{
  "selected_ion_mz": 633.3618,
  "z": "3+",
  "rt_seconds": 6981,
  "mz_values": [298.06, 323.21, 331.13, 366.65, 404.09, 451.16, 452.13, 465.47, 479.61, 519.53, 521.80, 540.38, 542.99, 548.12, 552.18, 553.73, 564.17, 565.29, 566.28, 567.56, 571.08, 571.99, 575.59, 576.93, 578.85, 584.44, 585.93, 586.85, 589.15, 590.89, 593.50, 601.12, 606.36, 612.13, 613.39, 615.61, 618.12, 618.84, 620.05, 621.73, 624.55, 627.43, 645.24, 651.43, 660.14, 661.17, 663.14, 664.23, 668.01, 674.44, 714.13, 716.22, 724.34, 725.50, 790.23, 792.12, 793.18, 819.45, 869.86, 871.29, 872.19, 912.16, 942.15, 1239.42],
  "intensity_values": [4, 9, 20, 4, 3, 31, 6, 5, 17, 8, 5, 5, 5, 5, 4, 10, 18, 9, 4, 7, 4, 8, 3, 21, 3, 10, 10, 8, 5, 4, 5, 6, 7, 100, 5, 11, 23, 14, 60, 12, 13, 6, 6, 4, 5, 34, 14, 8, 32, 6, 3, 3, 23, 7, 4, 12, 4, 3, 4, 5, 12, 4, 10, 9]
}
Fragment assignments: {"y1": 451.16, "y2": 564.17, "y3": 663.14, "y4": 792.12, "y8^2": 585.93, "b5": 912.16, "b7^2": 553.73, "b8^2": 618.12, "b9^2": 668.01, "b10^2": 724.34, "y3-18": 645.24, "a2": 571.08, "y2 13C": 565.29, "y3 13C": 664.23, "y4 13C": 793.18}
Peptide: [TMTpro]-M[Oxidation]FEAIGHEVIK[TMTpro]
Match probability: 99%
Modified residues: a TMTpro tag on the N-terminus, oxidation on M1 and a TMTpro tag on K11; Calculated monoisotopic mass: 1897.0629 Da; Mass error: +0.4 ppm; Bond coverage: 6 of 10; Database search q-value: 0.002

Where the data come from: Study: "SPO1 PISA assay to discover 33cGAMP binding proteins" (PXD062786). Species of origin: Bacillus phage SPO1. The sample: material: phage-infected cell lysate; extract: soluble protein after heat treatment (PISA); multiplexed conditions: buffer control, 3′3′-cGAMP 200 µM, 3′3′-cGG 200 µM; heat gradient 48–58 °C. Peptides were generated by digestion with trypsin. Instrument and fragmentation method: Orbitrap Eclipse, CID. The fragment scans are low resolution (about ±0.5 m/z).